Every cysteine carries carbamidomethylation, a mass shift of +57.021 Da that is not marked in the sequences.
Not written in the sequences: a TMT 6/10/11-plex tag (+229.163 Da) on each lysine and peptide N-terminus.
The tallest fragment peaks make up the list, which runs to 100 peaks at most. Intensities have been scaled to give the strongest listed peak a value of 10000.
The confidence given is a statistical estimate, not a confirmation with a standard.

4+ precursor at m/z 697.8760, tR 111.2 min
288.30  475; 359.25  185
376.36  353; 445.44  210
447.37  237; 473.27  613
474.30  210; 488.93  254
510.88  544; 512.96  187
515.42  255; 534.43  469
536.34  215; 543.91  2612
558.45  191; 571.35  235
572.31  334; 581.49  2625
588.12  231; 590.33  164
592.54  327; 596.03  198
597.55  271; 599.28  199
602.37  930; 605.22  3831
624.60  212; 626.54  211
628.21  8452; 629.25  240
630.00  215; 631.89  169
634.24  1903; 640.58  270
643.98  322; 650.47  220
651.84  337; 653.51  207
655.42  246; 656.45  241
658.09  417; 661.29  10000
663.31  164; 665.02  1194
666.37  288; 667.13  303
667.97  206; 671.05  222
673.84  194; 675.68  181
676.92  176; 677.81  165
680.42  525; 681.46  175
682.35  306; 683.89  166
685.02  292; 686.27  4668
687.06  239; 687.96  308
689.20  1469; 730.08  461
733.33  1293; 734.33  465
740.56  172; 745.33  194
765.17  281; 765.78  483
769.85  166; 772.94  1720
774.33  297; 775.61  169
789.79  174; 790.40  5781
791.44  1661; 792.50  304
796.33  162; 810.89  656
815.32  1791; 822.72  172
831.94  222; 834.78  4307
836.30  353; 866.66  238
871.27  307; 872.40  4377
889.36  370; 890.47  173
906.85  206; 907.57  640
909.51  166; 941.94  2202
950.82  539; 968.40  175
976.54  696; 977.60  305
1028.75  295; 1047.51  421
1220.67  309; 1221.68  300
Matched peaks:
- y2 +IR, 288.30
- y4 +NA, 473.27
- y5 +E, 602.37
- y6 +M, 733.33
- y7 +G, 790.40
- y9 +SV, 976.54
- y10 +A, 1047.51
- b13(3+), 543.91
- b16(3+) +LAS, 634.24
- b18(2+) +VG, 1028.75
- b18(3+), 686.27
- b20(3+) +ME, 772.94
- b22(3+) +NA, 834.78
- b3 or b15(3+), 605.22
- y16(2+) or b13(2+), 815.32
- b23(3+) or y8-NH3, 872.40
- b16-H2O(2+) or b16-NH3(2+), 941.94
- y4 M+1, 474.30
- y6 M+1, 734.33
- y7 M+1, 791.44
- y9 M+1, 977.60
Assignment: VM(+15.99)ELHAHPLAANVLASVGMENAIR
P(correct): 0.99
Precursor error: +0.8 ppm; Explained intensity: 48%; Protein: Coronin (PAPYR_8225, A0ABQ8UB24); Organism: Paratrimastix pyriformis; Stretches of unproven order: V1-V13, N21-A22, I23-R24

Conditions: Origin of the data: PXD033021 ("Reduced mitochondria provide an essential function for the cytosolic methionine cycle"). Sample species: Paratrimastix pyriformis. Sample conditions: material: cells; tmt channels: differential centrifugation subcellular fractions (LOPIT). Proteins were proteolysed with trypsin. Mass spectrometer Orbitrap Fusion, fragmentation CID. Fragments were measured at unit resolution, so match them within 0.5 m/z.